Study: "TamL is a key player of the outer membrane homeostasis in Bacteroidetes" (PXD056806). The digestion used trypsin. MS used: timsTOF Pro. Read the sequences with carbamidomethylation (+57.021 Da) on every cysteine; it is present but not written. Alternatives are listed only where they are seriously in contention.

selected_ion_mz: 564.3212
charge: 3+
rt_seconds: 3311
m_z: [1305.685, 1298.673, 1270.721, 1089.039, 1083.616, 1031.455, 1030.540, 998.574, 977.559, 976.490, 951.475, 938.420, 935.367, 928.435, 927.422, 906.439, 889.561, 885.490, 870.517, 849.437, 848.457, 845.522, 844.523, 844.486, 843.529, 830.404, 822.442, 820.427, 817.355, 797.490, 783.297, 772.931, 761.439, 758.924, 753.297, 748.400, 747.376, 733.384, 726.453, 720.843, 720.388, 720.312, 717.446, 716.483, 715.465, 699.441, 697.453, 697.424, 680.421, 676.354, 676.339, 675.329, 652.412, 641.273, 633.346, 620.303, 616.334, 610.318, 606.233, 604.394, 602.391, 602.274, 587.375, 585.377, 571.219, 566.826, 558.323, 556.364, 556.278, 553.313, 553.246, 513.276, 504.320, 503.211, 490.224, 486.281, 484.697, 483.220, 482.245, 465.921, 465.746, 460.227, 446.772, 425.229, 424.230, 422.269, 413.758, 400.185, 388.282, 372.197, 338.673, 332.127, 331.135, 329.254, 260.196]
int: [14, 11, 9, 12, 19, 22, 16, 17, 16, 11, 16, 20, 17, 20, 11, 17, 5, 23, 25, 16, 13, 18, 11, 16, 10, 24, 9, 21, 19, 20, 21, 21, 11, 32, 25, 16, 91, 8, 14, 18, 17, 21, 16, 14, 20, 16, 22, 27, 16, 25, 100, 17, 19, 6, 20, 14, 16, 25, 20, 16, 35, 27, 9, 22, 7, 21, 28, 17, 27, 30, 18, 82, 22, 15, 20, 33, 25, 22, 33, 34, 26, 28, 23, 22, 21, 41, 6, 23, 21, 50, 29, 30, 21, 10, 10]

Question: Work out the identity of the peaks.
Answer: 260.20 [y2], 602.39 [y5], 715.47 [y6], 843.53 [y7], 422.27 [y7(2+)], 513.28 [b4], 676.34 [b5], 338.67 [b5(2+)], 747.38 [b6], 976.49 [b8], 772.93 [b13(2+)], 697.45 [y6-H2O], 413.76 [y7-NH3(2+)], 998.57 [y9-NH3], 758.92 [y13-H2O(2+)], 830.40 [b7-H2O], 372.20 [a3], 558.32 [precursor-H2O(3+)]

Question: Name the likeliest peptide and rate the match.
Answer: RNELYATQIVDKLK
P(correct): 99%

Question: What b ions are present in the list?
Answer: b4, b5, b6, b8 and b13.

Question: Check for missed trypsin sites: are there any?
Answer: 2: after R1 and K12.

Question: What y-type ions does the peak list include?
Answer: y2, y5, y6 and y7.

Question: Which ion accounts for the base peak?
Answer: m/z 676.339 is labelled b5, which refers to the first 5 residues (RNELY), charge 1+.